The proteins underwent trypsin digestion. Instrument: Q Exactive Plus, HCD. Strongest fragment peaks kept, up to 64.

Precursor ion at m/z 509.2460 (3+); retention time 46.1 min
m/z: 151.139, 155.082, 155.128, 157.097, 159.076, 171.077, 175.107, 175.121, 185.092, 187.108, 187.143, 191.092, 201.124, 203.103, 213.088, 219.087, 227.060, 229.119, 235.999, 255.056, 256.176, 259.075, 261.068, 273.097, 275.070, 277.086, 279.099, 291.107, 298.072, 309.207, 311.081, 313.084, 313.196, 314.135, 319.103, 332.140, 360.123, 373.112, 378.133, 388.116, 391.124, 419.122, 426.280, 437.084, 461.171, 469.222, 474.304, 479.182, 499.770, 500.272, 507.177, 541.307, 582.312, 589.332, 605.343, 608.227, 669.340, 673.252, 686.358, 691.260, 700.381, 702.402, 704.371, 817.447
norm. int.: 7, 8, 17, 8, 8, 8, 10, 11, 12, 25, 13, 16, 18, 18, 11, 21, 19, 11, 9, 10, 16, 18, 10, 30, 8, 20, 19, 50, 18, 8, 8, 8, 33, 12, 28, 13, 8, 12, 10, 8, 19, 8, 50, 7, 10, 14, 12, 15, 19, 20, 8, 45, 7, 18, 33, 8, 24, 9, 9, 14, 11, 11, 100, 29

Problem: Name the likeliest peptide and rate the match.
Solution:
1) TTEM[Oxidation]ETIYDLGTK[Label:13C(6)15N(2)] | 99%

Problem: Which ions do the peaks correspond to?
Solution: y1 = 155.128, a2 = 175.107, b2-18 = 185.092, b2 = 203.103, y2 = 256.176, y3 = 313.196, b3-18 = 314.135, b3 = 332.140, int(TEM[Oxidation]-18) = 360.123, int(TEM[Oxidation]) = 378.133, y4 = 426.280, b4-18 = 461.171, b4 = 479.182, int(TEM[Oxidation]E) = 507.177, y5 = 541.307, b5 = 608.227, y6-18 = 686.358, b6-18 = 691.260, y6 = 704.371, y7 = 817.447

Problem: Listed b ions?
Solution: b2, b3, b4 and b5.

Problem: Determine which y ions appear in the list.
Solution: y1, y2, y3, y4, y5, y6 and y7.